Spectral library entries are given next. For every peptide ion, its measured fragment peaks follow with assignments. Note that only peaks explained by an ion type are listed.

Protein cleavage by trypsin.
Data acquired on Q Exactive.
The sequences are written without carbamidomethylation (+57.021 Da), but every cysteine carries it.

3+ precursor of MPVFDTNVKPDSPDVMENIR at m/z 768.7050
175.12;1923 y1
201.11;818 a2
229.10;1683 b2
300.12;1766 internal PDS
315.17;529 internal TNV
328.17;5527 b3
430.19;760 internal DTNV
459.22;1368 internal PVFD
531.29;511 y4
662.33;638 y5
761.40;1824 y6
876.43;543 y7
973.48;2384 y8
1060.51;3298 y9
1175.54;820 y10
1272.59;10000 y11
1400.69;559 y12
1401.69;850 y12 iso1
Chance of being right: 0.99

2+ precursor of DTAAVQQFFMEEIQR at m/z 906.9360
171.11;1006 internal AV
175.12;5230 y1
189.09;805 a2
199.07;1524 b2-H2O
200.14;1373 internal VQ-CO
228.13;1729 internal VQ
242.15;753 internal IQ
270.11;5173 b3-H2O
288.12;5779 b3
303.18;851 y2
341.15;702 b4-H2O
359.16;10000 b4
416.26;966 y3
674.35;866 y5
805.39;2960 y6
952.46;4150 y7
1099.52;4845 y8
1227.58;1601 y9
1338.62;842 y10-NH3
1355.64;4412 y10
1454.71;1191 y11
Chance of being right: 0.99

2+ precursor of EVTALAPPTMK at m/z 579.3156
84.05;246 immonium E-H2O
84.08;119 immonium K-NH3
86.10;1169 immonium L/I
102.06;688 a1
129.10;232 y1-H2O
130.09;110 y1-NH3
141.10;499 internal AP-CO
145.10;1361 internal TA-CO
147.11;416 y1
157.13;602 internal AL-CO
169.10;383 internal AP
173.09;1541 internal TA
185.13;594 internal AL
201.12;5742 a2
211.11;964 b2-H2O
229.12;1486 b2
266.15;114 internal APP
268.17;113 internal TAL-H2O
278.15;369 y2
286.18;785 internal TAL
296.16;475 internal PPT
312.16;2211 b3-H2O
330.17;488 b3
357.21;128 internal TALA
367.20;335 internal APPT
379.20;124 y3
383.19;2006 b4-H2O
401.20;331 b4
427.20;338 internal PPTM
458.24;281 y4-H2O
476.25;1163 y4
496.28;240 b5-H2O
555.30;817 y5-H2O
573.31;10000 y5
626.33;359 y6-H2O
644.34;3540 y6
757.43;1484 y7
828.47;703 y8
929.51;1059 y9
Chance of being right: 0.99

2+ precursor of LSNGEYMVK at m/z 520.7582
72.08;595 immonium V
84.05;303 immonium E-H2O
84.08;671 immonium K-NH3
86.10;10000 immonium L/I
87.06;782 immonium N
102.06;359 immonium E
129.10;984 y1-H2O
130.09;698 y1-NH3
136.08;618 immonium Y
147.11;1238 y1
172.07;173 internal NG
173.13;1681 a2
183.11;257 b2-H2O
201.12;1361 b2
246.18;605 y2
295.11;182 internal YM
301.11;341 internal NGE
350.14;250 internal GEY
377.22;592 y3
464.18;216 internal NGEY
540.29;525 y4
726.35;522 y6
823.37;174 y7-NH3
840.39;718 y7
910.40;213 y8-NH3
927.42;943 y8
Chance of being right: 0.99